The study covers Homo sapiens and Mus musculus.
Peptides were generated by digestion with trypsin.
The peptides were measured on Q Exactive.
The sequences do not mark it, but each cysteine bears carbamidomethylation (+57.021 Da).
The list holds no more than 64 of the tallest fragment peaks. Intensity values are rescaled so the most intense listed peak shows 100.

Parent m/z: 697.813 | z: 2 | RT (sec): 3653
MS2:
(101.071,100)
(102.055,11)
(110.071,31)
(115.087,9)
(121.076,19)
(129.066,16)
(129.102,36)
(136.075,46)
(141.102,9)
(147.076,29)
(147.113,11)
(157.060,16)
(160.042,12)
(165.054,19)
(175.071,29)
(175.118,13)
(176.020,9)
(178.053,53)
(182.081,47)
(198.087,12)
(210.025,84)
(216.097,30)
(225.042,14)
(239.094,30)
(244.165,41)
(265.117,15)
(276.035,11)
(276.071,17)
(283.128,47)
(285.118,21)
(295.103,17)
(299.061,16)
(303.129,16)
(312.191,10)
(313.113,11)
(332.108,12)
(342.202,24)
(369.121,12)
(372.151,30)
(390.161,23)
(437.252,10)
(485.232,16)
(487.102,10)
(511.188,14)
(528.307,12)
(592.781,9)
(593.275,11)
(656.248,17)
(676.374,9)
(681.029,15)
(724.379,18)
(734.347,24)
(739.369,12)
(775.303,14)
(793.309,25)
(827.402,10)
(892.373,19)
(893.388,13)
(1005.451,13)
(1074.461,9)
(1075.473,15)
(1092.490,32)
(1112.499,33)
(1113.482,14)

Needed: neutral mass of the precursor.
1393.611 Da, which is the difference m/z − 1.00728 multiplied by 2.

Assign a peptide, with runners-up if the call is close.
SSQSLVHSDGNTY - 99%

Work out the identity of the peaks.
imm(Q) at 101.071, imm(H) at 110.071, imm(Y) at 136.075, a2 at 147.076, b2-H2O at 157.060, b2 at 175.071, y1 at 182.081, y2-H2O at 265.117, y2 at 283.128, b3-H2O at 285.118, b3 at 303.129, b4-H2O at 372.151, b4 at 390.161, internal-SLVH at 437.252, b5-H2O at 485.232, y6 at 656.248, b7 at 739.369, y7-H2O at 775.303, y7 at 793.309, y8 at 892.373, y9 at 1005.451, y10-NH3 at 1075.473, y10 at 1092.490, b11 at 1112.499

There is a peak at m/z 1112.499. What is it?
For m/z 1112.499, the assignment is b11: the first 11 residues (SSQSLVHSDGN), charge 1+.

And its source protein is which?
Probable non-functional immunoglobulin kappa variable 2D-24 (IGKV2D-24, A0A075B6R9, Homo sapiens), residues 45 to 57 (shared; other genes: 1).

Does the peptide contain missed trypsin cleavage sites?
Zero.

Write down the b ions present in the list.
b2, b3, b4, b7 and b11.